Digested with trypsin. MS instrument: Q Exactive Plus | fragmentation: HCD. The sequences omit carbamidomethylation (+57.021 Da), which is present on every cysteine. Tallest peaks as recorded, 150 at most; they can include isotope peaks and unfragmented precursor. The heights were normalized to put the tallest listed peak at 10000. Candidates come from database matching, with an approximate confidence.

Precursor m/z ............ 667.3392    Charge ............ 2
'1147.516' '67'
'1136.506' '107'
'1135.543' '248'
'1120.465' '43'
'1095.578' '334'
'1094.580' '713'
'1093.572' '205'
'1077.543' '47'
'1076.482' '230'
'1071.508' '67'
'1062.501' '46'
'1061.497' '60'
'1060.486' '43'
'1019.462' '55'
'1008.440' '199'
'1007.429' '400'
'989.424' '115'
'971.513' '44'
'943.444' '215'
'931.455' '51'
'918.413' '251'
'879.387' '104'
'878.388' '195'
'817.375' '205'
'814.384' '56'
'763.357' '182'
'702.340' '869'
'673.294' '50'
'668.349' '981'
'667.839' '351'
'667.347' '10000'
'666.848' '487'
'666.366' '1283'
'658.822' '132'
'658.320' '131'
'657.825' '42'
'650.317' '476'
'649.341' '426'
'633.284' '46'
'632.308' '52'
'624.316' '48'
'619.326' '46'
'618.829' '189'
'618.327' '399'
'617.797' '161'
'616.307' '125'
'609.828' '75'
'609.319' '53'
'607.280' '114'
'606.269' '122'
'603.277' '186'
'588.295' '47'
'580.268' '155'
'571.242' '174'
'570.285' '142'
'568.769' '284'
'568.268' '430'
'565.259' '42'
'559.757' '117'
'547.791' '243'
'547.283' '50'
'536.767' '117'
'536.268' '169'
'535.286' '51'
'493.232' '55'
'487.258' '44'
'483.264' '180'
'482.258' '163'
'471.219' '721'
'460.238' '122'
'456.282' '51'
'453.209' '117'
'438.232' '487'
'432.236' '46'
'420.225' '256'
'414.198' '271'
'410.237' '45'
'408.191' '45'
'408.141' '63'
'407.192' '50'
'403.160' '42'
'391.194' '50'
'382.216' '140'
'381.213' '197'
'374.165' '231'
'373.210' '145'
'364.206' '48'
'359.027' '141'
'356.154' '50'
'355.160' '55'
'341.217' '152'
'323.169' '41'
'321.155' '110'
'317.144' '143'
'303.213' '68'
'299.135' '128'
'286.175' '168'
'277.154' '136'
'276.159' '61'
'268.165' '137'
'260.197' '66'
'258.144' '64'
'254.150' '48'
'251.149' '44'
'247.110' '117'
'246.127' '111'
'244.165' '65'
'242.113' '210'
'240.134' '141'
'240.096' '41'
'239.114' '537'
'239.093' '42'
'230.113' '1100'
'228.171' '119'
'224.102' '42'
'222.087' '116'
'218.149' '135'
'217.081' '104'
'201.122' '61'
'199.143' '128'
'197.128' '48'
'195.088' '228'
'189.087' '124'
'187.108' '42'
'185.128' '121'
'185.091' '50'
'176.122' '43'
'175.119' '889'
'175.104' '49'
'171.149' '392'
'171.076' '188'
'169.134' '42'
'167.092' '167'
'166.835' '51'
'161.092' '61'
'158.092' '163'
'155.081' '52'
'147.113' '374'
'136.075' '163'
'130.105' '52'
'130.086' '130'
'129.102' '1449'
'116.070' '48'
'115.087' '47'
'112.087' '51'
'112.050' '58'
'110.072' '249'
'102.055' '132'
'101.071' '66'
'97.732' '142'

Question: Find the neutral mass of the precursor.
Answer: First m/z − 1.00728, then × 2: 1332.664 Da.

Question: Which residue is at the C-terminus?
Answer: Lysine (K).

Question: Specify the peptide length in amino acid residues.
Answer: Residues: 12.

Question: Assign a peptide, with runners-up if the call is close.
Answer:
#1 VVKEDGVM(+15.99)SPEK (confident)

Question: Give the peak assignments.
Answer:
y1	147.113
y2	276.159
y3	373.210
y4	460.238
y5	607.280
y7	763.357
y8	878.388
y9	1007.429
y10	1135.543
y10^2	568.268
y11^2	617.797
b2	199.143
b4	456.282
b7^2	364.206
y1-H2O	129.102
y1-NH3	130.086
y2-H2O	258.144
y9-H2O	989.424
y10-CH4SO^2	536.268
y10-NH3^2	559.757
b9-H2O	943.444
a2	171.149
prec-H2O^2	658.320
prec-NH3^2	658.822
imm E	102.055
y1-H2O+i	130.105
y10-CH4SO^2+i	536.767
y10^2+i	568.769
y8+i	879.387
y9+i	1008.440
Probably co-isolated: TSAGTTDPEEATR/2 at m/z 668.30, with y1 175.119, b2 189.087, b4 317.144, y6 702.340, y8 918.413, y9 1019.462, y10 1076.482, y11 1147.516